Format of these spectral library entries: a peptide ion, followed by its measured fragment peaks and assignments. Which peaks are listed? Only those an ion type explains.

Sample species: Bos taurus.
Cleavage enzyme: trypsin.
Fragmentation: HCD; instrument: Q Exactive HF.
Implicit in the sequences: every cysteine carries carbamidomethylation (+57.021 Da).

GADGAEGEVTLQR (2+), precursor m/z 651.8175
175.118	16	y1
244.092	19	b3
301.112	14	b4
303.177	9	y2
344.155	15	a5
372.155	8	b5
416.260	13	y3
517.305	28	y4
616.376	22	y5
643.315	17	precursor-NH3++
802.444	100	y7
931.483	84	y8
1002.532	11	y9
1059.536	21	y10
Conf.: 99%

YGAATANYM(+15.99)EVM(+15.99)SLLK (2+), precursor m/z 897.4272
147.113	39	y1
221.092	47	b2
260.196	51	y2
292.128	100	b3
301.151	26	GAAT internal
363.169	30	b4
446.202	31	b5-H2O
460.317	27	y4
517.239	29	b6-H2O
835.462	36	y7
888.423	49	precursor-H2O++
982.481	56	y8
1081.556	29	y9-CH4SO
1145.555	50	y9
1195.601	37	y10-CH4SO
1259.594	54	y10
1330.641	37	y11
1367.683	53	y12-CH4SO
Conf.: 99%

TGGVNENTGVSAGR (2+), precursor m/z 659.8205
216.098	19	b3
287.173	13	a4
315.167	11	b4
390.209	25	y4
412.183	100	b5-NH3
546.296	11	y6
647.349	11	y7
651.310	10	precursor-NH3++
761.391	25	y8
890.444	14	y9
1004.470	33	y10
Conf.: 99%